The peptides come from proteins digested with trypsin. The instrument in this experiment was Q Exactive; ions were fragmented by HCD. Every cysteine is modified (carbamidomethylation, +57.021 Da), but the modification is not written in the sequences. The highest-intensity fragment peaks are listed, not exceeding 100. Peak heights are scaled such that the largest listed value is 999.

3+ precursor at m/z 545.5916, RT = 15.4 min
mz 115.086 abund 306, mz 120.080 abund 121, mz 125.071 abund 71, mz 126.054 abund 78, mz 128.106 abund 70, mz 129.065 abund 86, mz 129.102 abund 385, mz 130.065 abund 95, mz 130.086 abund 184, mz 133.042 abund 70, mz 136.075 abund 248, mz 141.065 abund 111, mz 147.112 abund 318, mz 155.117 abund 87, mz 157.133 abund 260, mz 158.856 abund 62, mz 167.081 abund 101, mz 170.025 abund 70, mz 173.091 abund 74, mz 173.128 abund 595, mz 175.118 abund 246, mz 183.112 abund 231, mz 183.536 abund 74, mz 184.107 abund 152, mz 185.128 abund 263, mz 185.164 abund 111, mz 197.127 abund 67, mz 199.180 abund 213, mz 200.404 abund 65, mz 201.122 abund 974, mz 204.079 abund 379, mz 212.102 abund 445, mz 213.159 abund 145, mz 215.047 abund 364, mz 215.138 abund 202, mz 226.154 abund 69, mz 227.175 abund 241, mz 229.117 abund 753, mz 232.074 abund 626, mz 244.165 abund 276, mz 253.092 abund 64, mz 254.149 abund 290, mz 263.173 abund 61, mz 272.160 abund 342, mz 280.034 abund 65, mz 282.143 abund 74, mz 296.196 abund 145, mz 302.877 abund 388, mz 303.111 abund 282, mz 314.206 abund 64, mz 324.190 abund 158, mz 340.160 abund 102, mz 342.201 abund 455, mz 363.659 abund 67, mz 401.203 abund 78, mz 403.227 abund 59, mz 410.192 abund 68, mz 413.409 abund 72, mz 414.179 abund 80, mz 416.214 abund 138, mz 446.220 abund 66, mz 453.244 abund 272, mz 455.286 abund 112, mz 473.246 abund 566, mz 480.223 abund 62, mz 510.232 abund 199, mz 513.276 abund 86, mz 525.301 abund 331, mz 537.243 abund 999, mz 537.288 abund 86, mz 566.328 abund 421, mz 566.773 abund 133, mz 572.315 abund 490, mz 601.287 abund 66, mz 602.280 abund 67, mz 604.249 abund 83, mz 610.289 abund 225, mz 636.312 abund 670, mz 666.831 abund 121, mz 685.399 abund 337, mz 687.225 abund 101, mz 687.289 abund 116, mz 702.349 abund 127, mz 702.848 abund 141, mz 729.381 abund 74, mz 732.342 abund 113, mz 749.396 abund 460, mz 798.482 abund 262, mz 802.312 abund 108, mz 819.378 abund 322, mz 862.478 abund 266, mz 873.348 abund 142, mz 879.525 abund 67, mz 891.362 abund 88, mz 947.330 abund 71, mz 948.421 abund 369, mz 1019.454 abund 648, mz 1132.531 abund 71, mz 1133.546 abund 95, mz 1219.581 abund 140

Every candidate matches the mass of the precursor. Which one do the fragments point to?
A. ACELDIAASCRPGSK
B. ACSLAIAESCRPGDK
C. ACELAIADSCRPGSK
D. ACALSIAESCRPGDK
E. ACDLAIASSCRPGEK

ACALSIAESCRPGDK, option D. Matched b and y fragment ions: 3 for A, 14 for B, 3 for C, 16 for D and 3 for E.

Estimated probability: 0.99
Peak assignments:
1019.454,y9
232.074,b2
572.315,y5
129.102,y1-H2O
204.079,a2
948.421,y8
272.160,internal-ALS
819.378,y7
147.112,y1
254.149,internal-ALS-H2O
303.111,b3
510.232,y9^2+
130.086,y1-NH3
296.196,internal-LSI-H2O
702.848,y13^2+ 13C
1219.581,y11
416.214,y4
566.773,y10^2+
702.349,y13^2+
666.831,y12^2+
732.342,y6
401.203,internal-SIAE
1132.531,y10
133.042,imm. C(cam)
410.192,y7^2+
314.206,internal-LSI